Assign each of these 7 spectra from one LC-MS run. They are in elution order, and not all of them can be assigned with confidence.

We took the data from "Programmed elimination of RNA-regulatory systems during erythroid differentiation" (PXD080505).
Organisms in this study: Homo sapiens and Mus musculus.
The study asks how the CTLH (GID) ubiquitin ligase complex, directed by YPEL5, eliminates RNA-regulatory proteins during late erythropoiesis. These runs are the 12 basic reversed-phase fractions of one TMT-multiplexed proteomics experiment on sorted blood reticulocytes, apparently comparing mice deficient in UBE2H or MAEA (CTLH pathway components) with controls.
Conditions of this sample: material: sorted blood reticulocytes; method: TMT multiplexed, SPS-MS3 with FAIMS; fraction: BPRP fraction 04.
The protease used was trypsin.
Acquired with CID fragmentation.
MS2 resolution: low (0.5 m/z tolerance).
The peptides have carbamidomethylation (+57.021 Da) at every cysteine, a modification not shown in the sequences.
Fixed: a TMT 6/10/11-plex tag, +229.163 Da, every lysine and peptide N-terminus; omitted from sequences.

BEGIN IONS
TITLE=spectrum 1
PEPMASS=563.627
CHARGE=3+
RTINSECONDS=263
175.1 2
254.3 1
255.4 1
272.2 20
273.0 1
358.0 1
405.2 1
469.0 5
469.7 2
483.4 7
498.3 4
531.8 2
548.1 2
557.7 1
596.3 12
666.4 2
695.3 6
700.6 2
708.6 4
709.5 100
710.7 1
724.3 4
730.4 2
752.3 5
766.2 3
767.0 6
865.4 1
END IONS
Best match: QHQEGRPEPEPR
Certainty: high
Elemental formula: C68[13C]4H114N23[15N]O23
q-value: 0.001
Protein: PH domain leucine-rich repeat-containing protein phosphatase 2 (Phlpp2, Q8BXA7)
Stretches of unproven order: H2-E4, G5-R6, P9-E10, P11-R12
Peak assignments: b(10)^2+ = 709.5, y(2) = 272.2, b(8)^2+ = 596.3, b(6)^2+ = 483.4, b(4) = 752.3, y(8)^2+ = 469.0, y(4) = 498.3, y(6) = 724.3, y(11)^2+ = 666.4, b(7)^2+ = 531.8

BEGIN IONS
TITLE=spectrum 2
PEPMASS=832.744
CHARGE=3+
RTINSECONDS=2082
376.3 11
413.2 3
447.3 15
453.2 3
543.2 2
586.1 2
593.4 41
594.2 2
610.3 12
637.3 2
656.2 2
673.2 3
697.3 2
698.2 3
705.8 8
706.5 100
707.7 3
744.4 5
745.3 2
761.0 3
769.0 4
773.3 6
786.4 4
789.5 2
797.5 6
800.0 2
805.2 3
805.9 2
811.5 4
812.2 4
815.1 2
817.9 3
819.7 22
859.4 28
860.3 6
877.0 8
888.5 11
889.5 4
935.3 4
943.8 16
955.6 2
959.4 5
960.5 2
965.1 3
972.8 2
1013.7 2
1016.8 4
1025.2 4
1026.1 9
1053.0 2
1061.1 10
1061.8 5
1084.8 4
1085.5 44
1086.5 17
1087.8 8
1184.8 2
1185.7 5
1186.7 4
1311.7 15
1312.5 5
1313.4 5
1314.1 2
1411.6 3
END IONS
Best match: VAGESADPEPEPEADYYAK
Certainty: high
Elemental formula: C105[13C]8H168N22[15N]2O39
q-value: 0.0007
Protein: Transforming growth factor beta-1 proprotein (Tgfb1, P04202)
Stretches of unproven order: A2-S5, P8-E9, P10-E11, P12-E13
Peak assignments: y(10)^2+ = 706.5, b(9) = 1085.5, y(8)^2+ or y(3)-NH3 = 593.4, b(7) = 859.4, y(12)^2+ = 819.7, b(9) isotope = 1086.5, b(16)^2+ = 943.8, y(2) = 447.3, b(11) = 1311.7, y(3) = 610.3, y(5) = 888.5, y(1) = 376.3, b(18)^2+ = 1061.1, y(13)^2+ = 877.0, b(7) isotope = 860.3, y(4) = 773.3, y(6) = 959.4, b(11) isotope = 1312.5, y(8) = 1185.7, b(6) = 744.4, y(18)^2+ = 1084.8, y(5) isotope = 889.5, y(8) isotope = 1186.7, b(14)^2+ = 805.2, b(5) = 673.2, y(10) = 1411.6, b(6) isotope = 745.3, y(6) isotope = 960.5

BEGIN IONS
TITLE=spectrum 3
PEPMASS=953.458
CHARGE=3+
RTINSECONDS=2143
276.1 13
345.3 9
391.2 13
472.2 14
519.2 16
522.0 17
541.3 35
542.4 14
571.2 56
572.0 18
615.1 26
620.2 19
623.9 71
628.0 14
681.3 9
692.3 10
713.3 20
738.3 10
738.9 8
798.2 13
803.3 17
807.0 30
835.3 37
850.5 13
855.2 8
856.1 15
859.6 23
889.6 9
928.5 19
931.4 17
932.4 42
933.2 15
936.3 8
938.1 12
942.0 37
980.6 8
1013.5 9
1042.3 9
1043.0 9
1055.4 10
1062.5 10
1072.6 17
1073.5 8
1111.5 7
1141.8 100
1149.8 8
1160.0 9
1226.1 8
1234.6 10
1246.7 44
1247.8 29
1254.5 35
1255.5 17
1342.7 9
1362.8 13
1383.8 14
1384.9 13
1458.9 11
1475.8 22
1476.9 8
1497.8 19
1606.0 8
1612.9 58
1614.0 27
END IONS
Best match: DPVGDSQNVLENDPSINSQTQDTR
Certainty: high
Elemental formula: C113[13C]4H189N34[15N]O48
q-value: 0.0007
Protein: Torsin-1A-interacting protein 2 (Tor1aip2, Q8BYU6)
Stretches of unproven order: P2-V3, G4-D5, S6-Q7, I16-N17, S18-Q19
Peak assignments: b(9) = 1141.8, y(11)^2+ = 623.9, b(13) = 1612.9, y(11) = 1246.7, y(8)-NH3 = 932.4, y(7) = 835.3, b(3) = 541.3, b(10) = 1254.5, b(13)^2+ = 807.0, y(11) isotope = 1247.8, b(13) isotope = 1614.0, y(15)^2+ = 859.6, y(13) = 1475.8, b(5) = 713.3, b(7) = 928.5, y(5) = 620.2, b(12) = 1497.8, y(14)^2+ = 803.3, b(8)^2+ = 522.0, y(8)-H2O = 931.4, b(10) isotope = 1255.5, y(4) = 519.2, y(8)-NH3 isotope = 933.2, b(11) = 1383.8, b(3) isotope = 542.4, y(2) = 276.1, y(3) = 391.2, b(11) isotope = 1384.9, b(13)-H2O^2+ = 798.2, y(15)-H2O^2+ = 850.5, y(13)^2+ = 738.3, b(21)^2+ = 1234.6, y(9) = 1062.5, y(12)^2+ = 681.3, y(21)^2+ = 1160.0, b(1) = 345.3, b(23)^2+ = 1342.7, y(10) = 1149.8, b(14)^2+ = 855.2, y(13) isotope = 1476.9

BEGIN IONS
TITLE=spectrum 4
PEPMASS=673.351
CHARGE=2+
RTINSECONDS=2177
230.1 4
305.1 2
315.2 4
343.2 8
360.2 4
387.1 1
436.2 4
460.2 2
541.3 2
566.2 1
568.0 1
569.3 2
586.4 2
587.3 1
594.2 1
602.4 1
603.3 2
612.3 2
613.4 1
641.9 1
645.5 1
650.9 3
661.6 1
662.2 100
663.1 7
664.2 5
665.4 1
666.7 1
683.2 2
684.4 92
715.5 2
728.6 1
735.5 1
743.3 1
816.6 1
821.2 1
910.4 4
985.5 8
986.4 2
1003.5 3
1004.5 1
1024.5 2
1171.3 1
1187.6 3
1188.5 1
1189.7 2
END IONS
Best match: no reliable match

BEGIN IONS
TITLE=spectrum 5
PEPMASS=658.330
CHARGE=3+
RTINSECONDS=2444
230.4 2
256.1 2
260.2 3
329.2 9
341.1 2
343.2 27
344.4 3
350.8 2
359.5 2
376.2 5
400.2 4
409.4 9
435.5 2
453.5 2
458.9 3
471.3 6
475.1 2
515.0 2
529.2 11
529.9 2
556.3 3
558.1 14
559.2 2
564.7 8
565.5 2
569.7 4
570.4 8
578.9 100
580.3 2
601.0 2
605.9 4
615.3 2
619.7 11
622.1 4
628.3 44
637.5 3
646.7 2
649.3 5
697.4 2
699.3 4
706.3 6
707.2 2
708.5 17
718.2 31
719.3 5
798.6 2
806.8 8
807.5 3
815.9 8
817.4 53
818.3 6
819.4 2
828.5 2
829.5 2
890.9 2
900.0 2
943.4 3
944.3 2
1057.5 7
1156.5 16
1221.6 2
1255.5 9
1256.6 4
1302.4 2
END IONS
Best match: VPSWEDNVVCSQPAR
Certainty: high
Elemental formula: C82[13C]4H134N23[15N]O27S
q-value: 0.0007
Protein: Tax1-binding protein 1 homolog (Tax1bp1, Q3UKC1)
Stretches of unproven order: P2-E5, P13-R15
Peak assignments: b(8)^2+ = 578.9, y(7) = 817.4, b(9)^2+ = 628.3, y(6) = 718.2, y(3) = 343.2, b(10)^2+ = 708.5, b(8) = 1156.5, y(5) = 558.1, b(7)^2+ = 529.2, b(9)-H2O^2+ or b(9)-NH3^2+ = 619.7, b(9) = 1255.5, b(1) = 329.2, y(7)^2+ = 409.4, b(12)^2+ = 815.9, b(7) = 1057.5, y(4) = 471.3, y(7) isotope = 818.3, y(6) isotope = 719.3, b(9) isotope = 1256.6, y(7)-H2O^2+ = 400.2, b(6) = 943.4, y(8)^2+ = 458.9, y(5) isotope = 559.2, b(5) = 828.5, b(14)-H2O^2+ = 890.9, b(6) isotope = 944.3

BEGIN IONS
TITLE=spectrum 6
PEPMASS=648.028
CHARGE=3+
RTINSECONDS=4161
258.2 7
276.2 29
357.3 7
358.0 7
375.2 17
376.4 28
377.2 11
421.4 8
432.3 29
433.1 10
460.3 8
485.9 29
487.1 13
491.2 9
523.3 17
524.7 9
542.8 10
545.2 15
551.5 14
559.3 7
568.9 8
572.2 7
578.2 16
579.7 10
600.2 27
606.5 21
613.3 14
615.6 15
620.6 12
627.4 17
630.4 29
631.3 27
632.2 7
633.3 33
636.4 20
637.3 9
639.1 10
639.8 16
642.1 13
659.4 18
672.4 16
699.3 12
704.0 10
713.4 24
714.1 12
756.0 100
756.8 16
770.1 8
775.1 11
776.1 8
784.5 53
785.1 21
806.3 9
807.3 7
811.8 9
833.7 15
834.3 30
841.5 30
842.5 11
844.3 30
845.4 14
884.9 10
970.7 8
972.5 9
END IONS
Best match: WALLQEQGQNLGVTR
Certainty: high
Elemental formula: C83[13C]4H141N24[15N]O25
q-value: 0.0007
Protein: Keratin, type II cytoskeletal 79 (KRT79, Q5XKE5)
Stretches of unproven order: W1-L4, G8-Q9, T14-R15
Peak assignments: b(11)^2+ = 756.0, b(12)^2+ = 784.5, b(9)-H2O^2+ = 633.3, b(13)^2+ = 834.3, y(8) = 844.3, b(5) = 841.5, y(2) = 276.2, y(4) = 432.3, b(4) = 713.4, y(6) = 659.4, y(3) = 375.2, y(5) = 545.2, y(11)^2+ = 615.6, y(10)^2+ = 551.5, y(8) isotope = 845.4, b(10)^2+ = 699.3, b(5) isotope = 842.5, y(4) isotope = 433.1, y(9) = 972.5, y(2)-H2O = 258.2

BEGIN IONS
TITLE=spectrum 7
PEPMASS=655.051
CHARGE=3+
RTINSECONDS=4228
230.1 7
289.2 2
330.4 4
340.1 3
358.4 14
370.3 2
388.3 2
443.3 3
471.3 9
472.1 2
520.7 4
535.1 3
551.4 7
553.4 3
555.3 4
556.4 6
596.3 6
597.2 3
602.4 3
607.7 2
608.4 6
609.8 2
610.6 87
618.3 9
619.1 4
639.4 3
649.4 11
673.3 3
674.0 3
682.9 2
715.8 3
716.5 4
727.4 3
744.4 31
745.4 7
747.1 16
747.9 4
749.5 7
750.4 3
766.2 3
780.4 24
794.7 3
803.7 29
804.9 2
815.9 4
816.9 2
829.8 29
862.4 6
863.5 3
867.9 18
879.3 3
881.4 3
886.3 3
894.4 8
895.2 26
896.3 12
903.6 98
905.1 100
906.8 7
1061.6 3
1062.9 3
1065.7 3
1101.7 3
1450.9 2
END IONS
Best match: QLFMLKPNQVMR
Certainty: high
Elemental formula: C83[13C]8H153N21[15N]2O20S2
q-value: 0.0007
Protein: Protein 4.2 (Epb42, P49222)
Stretches of unproven order: P7-Q9
Peak assignments: b(6)^2+ = 610.6, y(6) = 744.4, b(10)^2+ = 829.8, y(11)^2+ = 803.7, b(11)^2+ = 895.2, b(9)^2+ = 780.4, y(10)^2+ = 747.1, p-H2O^3+ = 649.4, b(3) = 618.3, b(2) = 471.3, y(6) isotope = 745.4, b(4) = 749.5, y(7)^2+ = 551.4, b(5) = 862.4, y(7) = 1101.7, y(9)^2+ = 673.3, y(6)-NH3 = 727.4, b(4) isotope = 750.4, a(2) = 443.3, b(5) isotope = 863.5, y(2)-NH3 = 289.2, b(2) isotope = 472.1